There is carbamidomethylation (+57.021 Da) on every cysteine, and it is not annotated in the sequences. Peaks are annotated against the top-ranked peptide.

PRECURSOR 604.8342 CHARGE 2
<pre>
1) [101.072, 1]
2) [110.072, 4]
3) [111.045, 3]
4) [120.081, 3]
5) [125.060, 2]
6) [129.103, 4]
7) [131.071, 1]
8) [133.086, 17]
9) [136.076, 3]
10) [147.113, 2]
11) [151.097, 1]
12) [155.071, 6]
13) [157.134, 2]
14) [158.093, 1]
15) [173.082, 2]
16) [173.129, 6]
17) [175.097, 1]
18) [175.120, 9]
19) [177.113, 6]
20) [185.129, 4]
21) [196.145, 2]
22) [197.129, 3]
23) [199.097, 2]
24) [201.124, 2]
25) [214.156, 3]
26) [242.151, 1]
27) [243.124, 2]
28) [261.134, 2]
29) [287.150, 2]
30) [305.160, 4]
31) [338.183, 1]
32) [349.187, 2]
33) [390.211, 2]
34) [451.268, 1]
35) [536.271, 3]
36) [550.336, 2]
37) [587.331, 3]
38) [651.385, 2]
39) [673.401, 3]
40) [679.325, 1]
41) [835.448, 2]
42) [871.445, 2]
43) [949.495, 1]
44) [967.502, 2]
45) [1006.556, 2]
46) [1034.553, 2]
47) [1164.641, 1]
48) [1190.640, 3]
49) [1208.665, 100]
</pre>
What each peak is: -
ID: no reliable match
Observed mass: 1207.654 Da

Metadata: The biological source of the sample is Mus musculus. Enzyme: trypsin. MS used: Q Exactive HF. Fragment peaks have been charge-reduced to 1+ wherever their charge could be determined.